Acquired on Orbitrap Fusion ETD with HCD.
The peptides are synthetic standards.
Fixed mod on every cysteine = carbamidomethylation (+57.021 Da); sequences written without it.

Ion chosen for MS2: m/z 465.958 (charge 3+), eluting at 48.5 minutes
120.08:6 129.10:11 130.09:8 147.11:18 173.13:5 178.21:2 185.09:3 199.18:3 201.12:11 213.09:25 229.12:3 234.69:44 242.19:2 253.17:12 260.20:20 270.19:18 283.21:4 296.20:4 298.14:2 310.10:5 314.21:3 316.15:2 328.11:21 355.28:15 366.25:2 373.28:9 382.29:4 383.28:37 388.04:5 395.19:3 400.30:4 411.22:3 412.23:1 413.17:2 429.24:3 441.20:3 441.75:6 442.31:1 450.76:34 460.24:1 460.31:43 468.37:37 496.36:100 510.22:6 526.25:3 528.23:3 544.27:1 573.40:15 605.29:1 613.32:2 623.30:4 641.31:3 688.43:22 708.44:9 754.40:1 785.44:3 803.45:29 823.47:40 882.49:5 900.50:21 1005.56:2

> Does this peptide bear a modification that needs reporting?
No.

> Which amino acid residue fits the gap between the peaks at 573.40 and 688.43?
The residue mass of aspartate (D) is 115.03, which matches the gap of 115.03.

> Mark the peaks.
129.10  y1-H2O
130.09  y1-NH3
147.11  y1
173.13  LS-CO internal
185.09  PD-CO internal
201.12  LS internal
213.09  PD internal
229.12  DL internal
242.19  y2-H2O
253.17  b2-NH3
260.20  y2
270.19  b2
296.20  LSL-H2O internal
298.14  DLS-H2O internal
314.21  LSL internal
316.15  DLS internal
328.11  PDD internal
355.28  a3
366.25  b3-NH3
373.28  y3
383.28  b3
412.23  b7++
429.24  DLSL internal
441.20  IPDD internal
441.75  y8-H2O++
450.76  y8++
460.31  y4
468.37  a4
496.36  b4
528.23  PDDLS internal
573.40  y5
641.31  PDDLSL internal
688.43  y6
708.44  b6
785.44  y7-H2O
803.45  y7
823.47  b7
882.49  y8-H2O
900.50  y8

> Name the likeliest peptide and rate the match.
LRLIPDDLSLLK 99%

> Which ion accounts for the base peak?
The annotation at m/z 496.36 is b4, which stands for the first 4 residues (LRLI), charge 1+.